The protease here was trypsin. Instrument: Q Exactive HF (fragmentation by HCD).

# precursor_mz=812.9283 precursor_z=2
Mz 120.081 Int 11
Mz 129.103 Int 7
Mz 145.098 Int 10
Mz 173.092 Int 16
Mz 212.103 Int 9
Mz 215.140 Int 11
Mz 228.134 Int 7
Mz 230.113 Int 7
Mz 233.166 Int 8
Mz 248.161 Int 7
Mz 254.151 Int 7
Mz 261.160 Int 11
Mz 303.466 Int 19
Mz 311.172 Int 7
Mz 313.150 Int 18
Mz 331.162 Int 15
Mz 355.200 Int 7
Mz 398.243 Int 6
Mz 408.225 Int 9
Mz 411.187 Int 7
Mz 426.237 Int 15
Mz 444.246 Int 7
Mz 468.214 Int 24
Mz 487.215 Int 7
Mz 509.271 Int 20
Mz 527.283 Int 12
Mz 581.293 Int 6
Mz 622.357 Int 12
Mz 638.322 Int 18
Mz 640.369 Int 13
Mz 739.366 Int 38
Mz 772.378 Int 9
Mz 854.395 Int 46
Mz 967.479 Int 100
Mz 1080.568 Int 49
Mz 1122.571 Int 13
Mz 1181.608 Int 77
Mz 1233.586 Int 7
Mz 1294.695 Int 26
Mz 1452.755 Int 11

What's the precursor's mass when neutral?
Neutral mass: 1623.842 Da; formula: (m/z − 1.00728) × 2.

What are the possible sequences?
TAGTLTIIDTGIGM[Dioxidation]TK
Confidence: strong

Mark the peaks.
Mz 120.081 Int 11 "?"
Mz 129.103 Int 7 "y1-H2O+"
Mz 145.098 Int 10 "a2+"
Mz 173.092 Int 16 "b2+"
Mz 212.103 Int 9 "b3-H2O+"
Mz 215.140 Int 11 "internal TL"
Mz 228.134 Int 7 "internal GIG"
Mz 230.113 Int 7 "b3+"
Mz 233.166 Int 8 "?"
Mz 248.161 Int 7 "y2+"
Mz 254.151 Int 7 "?"
Mz 261.160 Int 11 "?"
Mz 303.466 Int 19 "?"
Mz 311.172 Int 7 "?"
Mz 313.150 Int 18 "b4-H2O+"
Mz 331.162 Int 15 "b4+"
Mz 355.200 Int 7 "?"
Mz 398.243 Int 6 "?"
Mz 408.225 Int 9 "?"
Mz 411.187 Int 7 "y3+"
Mz 426.237 Int 15 "b5-H2O+"
Mz 444.246 Int 7 "b5+"
Mz 468.214 Int 24 "y4+"
Mz 487.215 Int 7 "?"
Mz 509.271 Int 20 "?"
Mz 527.283 Int 12 "b6-H2O+"
Mz 581.293 Int 6 "y5+"
Mz 622.357 Int 12 "?"
Mz 638.322 Int 18 "y6+"
Mz 640.369 Int 13 "b7-H2O+"
Mz 739.366 Int 38 "y7+"
Mz 772.378 Int 9 "?"
Mz 854.395 Int 46 "y8+"
Mz 967.479 Int 100 "y9+"
Mz 1080.568 Int 49 "y10+"
Mz 1122.571 Int 13 "?"
Mz 1181.608 Int 77 "y11+"
Mz 1233.586 Int 7 "?"
Mz 1294.695 Int 26 "y12+"
Mz 1452.755 Int 11 "y14+"

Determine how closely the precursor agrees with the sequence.
The error is +1.9 ppm relative to the theoretical m/z of 812.9267.

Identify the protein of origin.
Heat shock protein 83 (Hsp83, P02828), residues 73 to 88.